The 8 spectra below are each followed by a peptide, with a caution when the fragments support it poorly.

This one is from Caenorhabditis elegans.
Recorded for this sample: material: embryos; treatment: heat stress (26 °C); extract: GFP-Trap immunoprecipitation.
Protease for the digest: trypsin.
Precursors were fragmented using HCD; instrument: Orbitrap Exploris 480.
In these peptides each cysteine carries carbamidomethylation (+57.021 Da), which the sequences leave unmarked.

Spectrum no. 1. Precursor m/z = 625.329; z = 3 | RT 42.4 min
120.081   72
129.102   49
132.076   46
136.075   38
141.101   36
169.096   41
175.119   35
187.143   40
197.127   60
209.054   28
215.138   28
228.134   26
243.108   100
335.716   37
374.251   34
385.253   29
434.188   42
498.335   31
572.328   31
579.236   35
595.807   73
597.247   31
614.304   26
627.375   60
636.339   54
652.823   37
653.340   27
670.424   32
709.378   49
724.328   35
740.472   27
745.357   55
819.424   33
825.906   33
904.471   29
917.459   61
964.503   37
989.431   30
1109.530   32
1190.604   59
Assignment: NQLTINPENTIFDAKR
Assignment confidence: 0.99
Bond coverage: 8 of 15
Peak labels: {"imm F": 120.08, "y1+": 175.12, "b2+": 243.11, "y3+": 374.25, "y10++": 595.81, "y5+": 636.34, "y11++": 652.82, "y12++": 709.38, "y8+": 964.50, "y10+": 1190.60}

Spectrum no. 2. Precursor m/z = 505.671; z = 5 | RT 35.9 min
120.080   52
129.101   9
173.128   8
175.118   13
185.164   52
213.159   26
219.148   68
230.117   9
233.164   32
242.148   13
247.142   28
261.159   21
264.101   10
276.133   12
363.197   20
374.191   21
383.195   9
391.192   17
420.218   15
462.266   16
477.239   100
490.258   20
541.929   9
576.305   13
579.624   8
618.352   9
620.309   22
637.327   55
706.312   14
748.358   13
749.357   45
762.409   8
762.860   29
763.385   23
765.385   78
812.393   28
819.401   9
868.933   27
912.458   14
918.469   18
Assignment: VLEDSDLKKDDVHEIVLVGGSTR
Assignment confidence: 0.90
Bond coverage: 9 of 22
Peak labels: {"y1+": 175.12, "a2+": 185.16, "b2+": 213.16, "y5-H2O++": 230.12, "y3+": 363.20, "y4+": 420.22, "y5+": 477.24, "b14+++": 541.93, "y6+": 576.31, "b15+++": 579.62, "b14++": 812.39, "b15++": 868.93, "b16++": 918.47}

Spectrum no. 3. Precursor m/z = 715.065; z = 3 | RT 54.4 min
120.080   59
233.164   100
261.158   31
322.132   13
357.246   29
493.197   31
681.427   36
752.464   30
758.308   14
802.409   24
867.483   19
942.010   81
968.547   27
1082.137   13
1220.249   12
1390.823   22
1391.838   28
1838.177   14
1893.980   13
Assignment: IFPEEHPVLLTDAPLNPLK
Assignment confidence: 0.90
Bond coverage: 7 of 18
Peak labels: {"imm F": 120.08, "a2+": 233.16, "b2+": 261.16, "y3+": 357.25, "int PEEH": 493.20, "y6+": 681.43, "y7+": 752.46, "y8+": 867.48, "y17++": 942.01, "y9+": 968.55, "y13+": 1390.82, "y13+ M+1": 1391.84}

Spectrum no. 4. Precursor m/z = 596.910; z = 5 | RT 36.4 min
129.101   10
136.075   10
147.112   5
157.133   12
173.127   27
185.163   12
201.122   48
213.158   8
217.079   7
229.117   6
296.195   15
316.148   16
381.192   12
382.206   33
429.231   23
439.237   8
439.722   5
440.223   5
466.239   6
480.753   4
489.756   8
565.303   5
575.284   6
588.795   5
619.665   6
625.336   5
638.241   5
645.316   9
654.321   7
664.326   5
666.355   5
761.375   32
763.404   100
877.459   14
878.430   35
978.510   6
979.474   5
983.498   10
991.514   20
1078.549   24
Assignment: ALADHHVYLEGTLLKPNM(+15.99)VTPGQSSASK
Assignment confidence: 0.60
Also possible: anything else, 0.40
Peak labels: {"y1-H2O+": 129.10, "imm Y": 136.08, "y1+": 147.11, "a2+": 157.13, "y8++": 381.19, "b10++": 575.28, "b6+": 645.32, "b12++": 654.32, "y7+": 664.33, "y8+": 761.38}

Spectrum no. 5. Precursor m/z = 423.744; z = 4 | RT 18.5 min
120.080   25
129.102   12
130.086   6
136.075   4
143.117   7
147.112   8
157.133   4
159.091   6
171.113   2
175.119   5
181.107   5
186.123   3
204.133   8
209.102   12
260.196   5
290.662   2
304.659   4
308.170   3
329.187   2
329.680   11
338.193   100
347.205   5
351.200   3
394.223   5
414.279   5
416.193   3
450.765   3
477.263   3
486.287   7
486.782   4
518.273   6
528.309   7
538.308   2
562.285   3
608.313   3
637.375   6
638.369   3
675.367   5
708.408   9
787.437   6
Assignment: LHKNDIAINEQLKR
Assignment confidence: 0.90
Bond coverage: 5 of 13
Peak labels: {"y1+": 175.12, "b5++": 304.66, "y6++": 394.22, "y7++": 450.77, "y8++": 486.29, "b5+": 608.31, "y6+": 787.44}

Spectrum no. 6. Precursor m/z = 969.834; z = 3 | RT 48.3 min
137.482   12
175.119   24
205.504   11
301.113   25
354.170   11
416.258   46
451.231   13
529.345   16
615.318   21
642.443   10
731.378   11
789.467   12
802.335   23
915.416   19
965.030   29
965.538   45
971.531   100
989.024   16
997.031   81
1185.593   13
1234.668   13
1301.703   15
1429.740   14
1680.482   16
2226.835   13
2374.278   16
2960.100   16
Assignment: DANPLGSM(+15.99)IPPQQLQQQQQM(+15.99)LILQR
Assignment confidence: 0.90
Bond coverage: 10 of 24
Peak labels: {"y1+": 175.12, "b3+": 301.11, "y3+": 416.26, "int PPQQ": 451.23, "y4+": 529.35, "int PLGSM(+15.99)I": 615.32, "y5+": 642.44, "y6+": 789.47, "b8+": 802.34, "b9+": 915.42, "y16-CH4SO++": 965.03, "y16-CH4SO++ M+1": 965.54, "y16++": 997.03, "y10+": 1301.70, "y11+": 1429.74}

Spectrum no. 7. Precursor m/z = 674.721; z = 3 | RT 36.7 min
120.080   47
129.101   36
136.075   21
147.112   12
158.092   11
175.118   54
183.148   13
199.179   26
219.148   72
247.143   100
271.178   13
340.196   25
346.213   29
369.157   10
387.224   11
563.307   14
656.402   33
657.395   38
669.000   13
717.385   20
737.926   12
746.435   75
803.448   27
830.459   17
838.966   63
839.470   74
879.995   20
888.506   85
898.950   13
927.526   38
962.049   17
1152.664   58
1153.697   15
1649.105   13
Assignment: VFVANPNKPKPISDILNR
Assignment confidence: 0.99
Bond coverage: 10 of 17
Peak labels: {"imm F": 120.08, "y1-NH3+": 158.09, "y1+": 175.12, "a2+": 219.15, "b2+": 247.14, "int PNK": 340.20, "b3+": 346.21, "y6+": 717.39, "y13-NH3++": 737.93, "y13++": 746.44, "y14++": 803.45, "y7+": 830.46, "y15++": 838.97, "y15++ M+1": 839.47, "y16-NH3++": 880.00, "y16++": 888.51, "y8+": 927.53, "y17++": 962.05, "y10+": 1152.66}

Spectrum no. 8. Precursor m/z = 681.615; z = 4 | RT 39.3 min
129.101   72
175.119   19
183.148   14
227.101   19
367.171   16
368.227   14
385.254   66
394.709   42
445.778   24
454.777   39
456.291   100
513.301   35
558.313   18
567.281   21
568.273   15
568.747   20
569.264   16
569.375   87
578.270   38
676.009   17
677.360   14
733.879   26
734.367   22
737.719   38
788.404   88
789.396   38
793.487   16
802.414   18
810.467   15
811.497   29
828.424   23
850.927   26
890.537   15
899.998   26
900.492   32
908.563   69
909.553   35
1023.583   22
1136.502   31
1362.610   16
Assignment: KLGVDPSLVNPHGGAVSIGHPIGMSGAR
Assignment confidence: 0.90
Bond coverage: 10 of 27
Peak labels: {"y1+": 175.12, "y8++": 394.71, "b5+": 513.30, "y6+": 578.27, "prec-NH3++++": 677.36, "y16++": 733.88, "y23+++": 737.72, "y8+": 788.40, "y17++": 802.41, "b8+": 810.47, "y18++": 850.93, "b19++": 900.00, "b9+": 909.55, "b10+": 1023.58}